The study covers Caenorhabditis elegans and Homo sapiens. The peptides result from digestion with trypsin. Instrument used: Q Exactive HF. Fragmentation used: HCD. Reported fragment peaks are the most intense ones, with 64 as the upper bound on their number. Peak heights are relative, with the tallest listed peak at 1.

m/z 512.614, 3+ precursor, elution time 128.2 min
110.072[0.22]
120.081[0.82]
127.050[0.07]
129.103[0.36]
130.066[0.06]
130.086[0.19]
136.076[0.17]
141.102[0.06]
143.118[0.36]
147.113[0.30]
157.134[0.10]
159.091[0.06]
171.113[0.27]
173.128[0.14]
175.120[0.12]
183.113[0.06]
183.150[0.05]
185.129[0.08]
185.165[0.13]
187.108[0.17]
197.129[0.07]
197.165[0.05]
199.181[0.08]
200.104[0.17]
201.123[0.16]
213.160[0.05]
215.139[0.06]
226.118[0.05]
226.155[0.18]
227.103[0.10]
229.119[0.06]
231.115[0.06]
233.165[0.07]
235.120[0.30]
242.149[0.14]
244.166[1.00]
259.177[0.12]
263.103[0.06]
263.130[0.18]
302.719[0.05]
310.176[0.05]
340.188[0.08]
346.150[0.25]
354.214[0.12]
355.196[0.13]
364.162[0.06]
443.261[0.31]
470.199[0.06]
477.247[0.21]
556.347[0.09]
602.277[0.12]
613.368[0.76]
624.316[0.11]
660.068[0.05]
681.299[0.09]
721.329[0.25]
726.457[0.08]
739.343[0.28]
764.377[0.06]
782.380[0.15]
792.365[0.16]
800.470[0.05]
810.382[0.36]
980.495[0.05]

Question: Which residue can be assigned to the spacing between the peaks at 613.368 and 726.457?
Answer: The difference is 113.089, which corresponds to leucine or isoleucine (L/I), residue mass 113.084.

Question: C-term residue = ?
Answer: That is lysine (K).

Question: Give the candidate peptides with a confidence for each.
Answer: HPELFDALGIAQPK (prob. 0.99)

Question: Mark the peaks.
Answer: 110.072 is imm(H), 120.081 is imm(F), 129.103 is y1-H2O, 130.086 is y1-NH3, 143.118 is internal LG-CO, 147.113 is y1, 157.134 is internal AL-CO, 171.113 is internal LG, 185.129 is internal AL, 200.104 is internal AQ, 226.118 is internal QP, 226.155 is y2-H2O, 227.103 is internal PE, 235.120 is b2, 242.149 is internal ALG, 244.166 is y2, 263.103 is internal FD, 340.188 is internal PEL, 346.150 is b3-H2O, 354.214 is y3-H2O, 355.196 is y3-NH3, 364.162 is b3, 443.261 is y4, 477.247 is b4, 556.347 is y5, 613.368 is y6, 624.316 is b5, 721.329 is b6-H2O, 726.457 is y7, 739.343 is b6, 792.365 is b7-H2O, 810.382 is b7, 980.495 is b9

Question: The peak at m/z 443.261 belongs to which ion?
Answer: The signal at m/z 443.261 is annotated y4: the last 4 residues (AQPK), charge 1+.

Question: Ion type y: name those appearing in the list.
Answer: y1, y2, y4, y5, y6 and y7.